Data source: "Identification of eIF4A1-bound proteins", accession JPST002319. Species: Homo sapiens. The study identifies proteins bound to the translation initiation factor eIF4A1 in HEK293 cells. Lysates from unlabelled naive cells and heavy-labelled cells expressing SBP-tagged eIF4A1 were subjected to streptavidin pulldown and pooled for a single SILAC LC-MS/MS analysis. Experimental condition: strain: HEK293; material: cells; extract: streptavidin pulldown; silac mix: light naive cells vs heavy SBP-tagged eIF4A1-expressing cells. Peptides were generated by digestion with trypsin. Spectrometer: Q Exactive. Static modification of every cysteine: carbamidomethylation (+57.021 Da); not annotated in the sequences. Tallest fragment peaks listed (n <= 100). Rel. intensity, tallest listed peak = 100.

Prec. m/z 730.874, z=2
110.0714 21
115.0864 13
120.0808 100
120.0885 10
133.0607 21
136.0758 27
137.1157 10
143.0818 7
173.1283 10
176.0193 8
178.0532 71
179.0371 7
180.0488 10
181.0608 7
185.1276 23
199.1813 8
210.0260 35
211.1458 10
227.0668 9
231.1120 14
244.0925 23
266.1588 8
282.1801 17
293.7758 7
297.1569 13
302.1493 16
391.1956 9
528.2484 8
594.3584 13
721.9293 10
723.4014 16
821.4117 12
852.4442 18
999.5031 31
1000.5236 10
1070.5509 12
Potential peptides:
- AAFTAFEEAQLPR(+10) - high, 99%
Explained intensity: 42% | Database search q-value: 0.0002 | Organism: Homo sapiens | Precursor neutral mass: 1459.733 Da | Residues whose order the peaks leave open: F3-T4, A9-L11
Ions assigned: 115.0864 a(2), 120.0808 Imm-F, 143.0818 b(2), 185.1276 y(1), 211.1458 internal-LP, 282.1801 y(2), 391.1956 b(4), 594.3584 y(5), 723.4014 y(6), 852.4442 y(7), 999.5031 y(8), 1070.5509 y(9)